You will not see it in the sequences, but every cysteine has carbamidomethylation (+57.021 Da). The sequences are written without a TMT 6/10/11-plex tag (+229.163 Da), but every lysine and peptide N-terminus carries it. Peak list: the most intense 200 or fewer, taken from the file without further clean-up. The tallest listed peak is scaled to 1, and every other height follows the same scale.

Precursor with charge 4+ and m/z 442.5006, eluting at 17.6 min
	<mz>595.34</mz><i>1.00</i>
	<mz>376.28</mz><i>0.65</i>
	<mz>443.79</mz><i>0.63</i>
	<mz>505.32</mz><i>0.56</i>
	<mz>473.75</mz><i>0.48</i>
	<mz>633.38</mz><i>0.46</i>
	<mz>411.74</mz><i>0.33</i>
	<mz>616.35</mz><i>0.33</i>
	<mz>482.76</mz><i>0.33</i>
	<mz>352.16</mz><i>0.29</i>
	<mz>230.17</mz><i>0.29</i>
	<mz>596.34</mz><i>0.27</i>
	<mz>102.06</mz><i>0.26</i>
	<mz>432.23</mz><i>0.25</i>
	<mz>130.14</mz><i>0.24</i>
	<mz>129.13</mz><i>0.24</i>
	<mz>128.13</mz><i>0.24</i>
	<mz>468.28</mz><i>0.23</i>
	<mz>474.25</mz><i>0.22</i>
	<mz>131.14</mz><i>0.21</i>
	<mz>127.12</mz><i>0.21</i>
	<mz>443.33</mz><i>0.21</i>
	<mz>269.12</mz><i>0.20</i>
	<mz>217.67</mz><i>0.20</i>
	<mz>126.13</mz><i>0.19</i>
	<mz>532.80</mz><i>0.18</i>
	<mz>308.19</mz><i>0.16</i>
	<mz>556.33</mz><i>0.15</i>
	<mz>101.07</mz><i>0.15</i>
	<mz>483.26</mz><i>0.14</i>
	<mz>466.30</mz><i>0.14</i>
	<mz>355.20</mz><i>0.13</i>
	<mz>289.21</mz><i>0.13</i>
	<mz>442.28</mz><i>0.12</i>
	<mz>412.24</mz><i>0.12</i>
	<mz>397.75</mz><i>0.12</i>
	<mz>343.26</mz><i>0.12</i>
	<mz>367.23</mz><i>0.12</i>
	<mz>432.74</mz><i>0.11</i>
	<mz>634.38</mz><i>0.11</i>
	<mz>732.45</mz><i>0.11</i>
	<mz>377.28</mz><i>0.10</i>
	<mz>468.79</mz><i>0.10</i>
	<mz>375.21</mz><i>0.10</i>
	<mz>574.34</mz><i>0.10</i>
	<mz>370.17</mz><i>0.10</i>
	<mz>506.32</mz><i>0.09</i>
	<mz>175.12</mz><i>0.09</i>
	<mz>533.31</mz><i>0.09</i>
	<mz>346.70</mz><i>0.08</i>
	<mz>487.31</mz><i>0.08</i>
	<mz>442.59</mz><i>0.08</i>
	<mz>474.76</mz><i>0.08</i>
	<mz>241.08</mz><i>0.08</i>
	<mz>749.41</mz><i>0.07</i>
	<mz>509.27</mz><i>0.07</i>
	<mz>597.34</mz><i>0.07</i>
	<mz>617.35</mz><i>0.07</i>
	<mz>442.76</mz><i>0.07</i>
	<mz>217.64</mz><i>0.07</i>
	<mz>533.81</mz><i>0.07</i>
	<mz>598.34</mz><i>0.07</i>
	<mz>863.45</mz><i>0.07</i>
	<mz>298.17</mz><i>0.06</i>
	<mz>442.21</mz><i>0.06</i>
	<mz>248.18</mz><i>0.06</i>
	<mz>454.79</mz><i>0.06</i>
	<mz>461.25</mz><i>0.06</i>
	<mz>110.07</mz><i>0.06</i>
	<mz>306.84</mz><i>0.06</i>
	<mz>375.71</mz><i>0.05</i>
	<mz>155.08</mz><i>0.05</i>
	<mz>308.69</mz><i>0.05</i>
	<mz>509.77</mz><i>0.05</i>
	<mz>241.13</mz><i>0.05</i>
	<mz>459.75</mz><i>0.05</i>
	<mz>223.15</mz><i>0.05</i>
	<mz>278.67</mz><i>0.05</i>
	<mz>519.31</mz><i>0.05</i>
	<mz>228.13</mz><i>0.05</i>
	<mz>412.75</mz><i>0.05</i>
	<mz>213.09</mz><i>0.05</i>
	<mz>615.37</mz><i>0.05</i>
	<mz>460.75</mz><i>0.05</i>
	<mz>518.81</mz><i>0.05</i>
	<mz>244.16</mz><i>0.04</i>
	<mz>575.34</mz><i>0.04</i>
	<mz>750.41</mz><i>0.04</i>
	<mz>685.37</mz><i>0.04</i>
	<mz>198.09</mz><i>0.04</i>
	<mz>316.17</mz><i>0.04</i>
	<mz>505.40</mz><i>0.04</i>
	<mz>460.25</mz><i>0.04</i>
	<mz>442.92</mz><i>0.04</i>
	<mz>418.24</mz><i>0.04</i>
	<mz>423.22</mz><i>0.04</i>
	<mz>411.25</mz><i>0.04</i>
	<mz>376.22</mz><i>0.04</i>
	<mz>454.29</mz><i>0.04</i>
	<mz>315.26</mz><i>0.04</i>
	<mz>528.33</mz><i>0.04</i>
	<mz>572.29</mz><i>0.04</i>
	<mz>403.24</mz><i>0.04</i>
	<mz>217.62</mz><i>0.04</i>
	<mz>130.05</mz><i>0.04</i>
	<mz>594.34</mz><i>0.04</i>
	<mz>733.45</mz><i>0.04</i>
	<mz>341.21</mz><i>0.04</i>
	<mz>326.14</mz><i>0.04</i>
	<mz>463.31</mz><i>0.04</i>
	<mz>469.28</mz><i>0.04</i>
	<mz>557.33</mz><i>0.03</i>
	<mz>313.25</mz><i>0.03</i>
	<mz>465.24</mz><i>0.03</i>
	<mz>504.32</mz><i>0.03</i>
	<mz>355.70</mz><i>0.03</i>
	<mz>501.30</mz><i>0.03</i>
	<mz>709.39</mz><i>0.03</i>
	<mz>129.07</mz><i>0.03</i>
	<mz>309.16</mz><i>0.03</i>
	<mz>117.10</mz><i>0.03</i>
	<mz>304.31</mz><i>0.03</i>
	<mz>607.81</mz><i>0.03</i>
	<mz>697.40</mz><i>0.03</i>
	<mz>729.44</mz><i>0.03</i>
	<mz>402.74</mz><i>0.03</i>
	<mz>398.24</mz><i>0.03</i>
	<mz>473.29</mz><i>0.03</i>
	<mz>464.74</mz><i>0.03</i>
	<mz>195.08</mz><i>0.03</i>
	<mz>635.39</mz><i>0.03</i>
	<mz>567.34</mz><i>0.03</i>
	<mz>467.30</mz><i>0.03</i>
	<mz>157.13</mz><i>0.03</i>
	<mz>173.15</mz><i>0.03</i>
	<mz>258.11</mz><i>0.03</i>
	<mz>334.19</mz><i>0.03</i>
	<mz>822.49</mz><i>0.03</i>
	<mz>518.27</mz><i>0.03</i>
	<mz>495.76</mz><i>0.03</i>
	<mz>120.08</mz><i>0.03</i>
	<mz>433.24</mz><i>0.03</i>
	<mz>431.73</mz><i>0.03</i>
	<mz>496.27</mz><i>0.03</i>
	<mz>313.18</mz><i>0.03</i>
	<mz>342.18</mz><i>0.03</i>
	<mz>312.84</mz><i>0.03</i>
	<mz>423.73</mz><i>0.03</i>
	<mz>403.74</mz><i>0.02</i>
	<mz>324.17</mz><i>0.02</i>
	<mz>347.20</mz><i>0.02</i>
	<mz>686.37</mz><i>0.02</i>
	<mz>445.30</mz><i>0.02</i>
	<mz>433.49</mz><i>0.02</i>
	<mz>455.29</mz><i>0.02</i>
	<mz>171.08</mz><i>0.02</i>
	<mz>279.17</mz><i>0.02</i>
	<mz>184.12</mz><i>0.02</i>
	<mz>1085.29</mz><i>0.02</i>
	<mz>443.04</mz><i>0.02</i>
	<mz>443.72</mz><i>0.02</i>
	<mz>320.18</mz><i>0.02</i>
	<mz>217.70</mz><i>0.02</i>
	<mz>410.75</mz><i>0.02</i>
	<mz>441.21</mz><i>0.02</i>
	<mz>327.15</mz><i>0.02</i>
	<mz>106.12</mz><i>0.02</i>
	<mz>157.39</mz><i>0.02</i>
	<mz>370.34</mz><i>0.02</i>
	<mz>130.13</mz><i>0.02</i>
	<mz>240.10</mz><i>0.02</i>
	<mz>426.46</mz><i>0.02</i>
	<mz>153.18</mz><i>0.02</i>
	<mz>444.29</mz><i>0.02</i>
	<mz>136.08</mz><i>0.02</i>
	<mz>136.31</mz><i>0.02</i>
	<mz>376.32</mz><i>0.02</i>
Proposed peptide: HVEPGNTAVQEK
How sure: 99%
Mods: only the fixed ones
Molecular formula: C71[13C]8H129N19[15N]2O24
Theoretical neutral mass: 1765.9728 Da
Precursor error: +0.3 ppm
Matched intensity: 58%
Cleavages seen: 11 of 11
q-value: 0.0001
From protein: Hydroxyacylglutathione hydrolase, mitochondrial (Hagh, O35952)
Precursor neutral mass: 1765.973 Da
Order not shown by the fragments: none
Peak annotations: 376.28 y1, 505.32 y2, 633.38 y3, 732.45 y4, 367.23 b1, 184.12 b1^2, 466.30 b2, 595.34 b3, 298.17 b3^2, 346.70 b4^2, 749.41 b5, 375.21 b5^2, 863.45 b6, 432.23 b6^2, 482.76 b7^2, 518.27 b8^2, 487.31 y2-18, 244.16 y2-18^2, 615.37 y3-18, 616.35 y3-17, 308.19 y3-18^2, 423.73 b6-17^2, 473.75 b7-18^2, 509.27 b8-18^2, 567.34 a3, 155.08 internal PG, 228.13 internal VQ, 240.10 internal QE-18, 258.11 internal QE, 269.12 internal PGN, 370.17 internal PGNT, 441.21 internal PGNTA, 101.07 immonium Q, 102.06 immonium E, 110.07 immonium H, 230.17 tag ion, 126.13 tag reporter, 127.12 tag reporter, 128.13 tag reporter, 129.13 tag reporter, 130.13 tag reporter, 130.14 tag reporter, 131.14 tag reporter, 308.69 y3-18^2+i, 347.20 b4^2+i, 375.71 b5^2+i, 377.28 y1+i, 432.74 b6^2+i, 433.24 b6^2+2i, 467.30 b2+i, 474.25 b7-18^2+i, 474.76 b7-18^2+2i, 483.26 b7^2+i, 506.32 y2+i, 509.77 b8-18^2+i, 596.34 b3+i, 617.35 y3-17+i, 634.38 y3+i, 635.39 y3+2i, 733.45 y4+i, 750.41 b5+i

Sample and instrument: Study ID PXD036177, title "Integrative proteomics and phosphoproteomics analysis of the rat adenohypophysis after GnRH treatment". Species of origin: Rattus norvegicus. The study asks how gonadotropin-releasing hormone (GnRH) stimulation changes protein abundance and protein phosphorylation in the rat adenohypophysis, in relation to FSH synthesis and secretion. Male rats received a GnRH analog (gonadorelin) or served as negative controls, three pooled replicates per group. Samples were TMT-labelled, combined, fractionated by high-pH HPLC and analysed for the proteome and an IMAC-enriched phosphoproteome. Sample conditions: material: adenohypophysis; multiplexed conditions: negative control and GnRH (gonadorelin) treated. The protein sample was treated with trypsin for digestion. MS2 spectra: HCD, acquired on Q Exactive HF.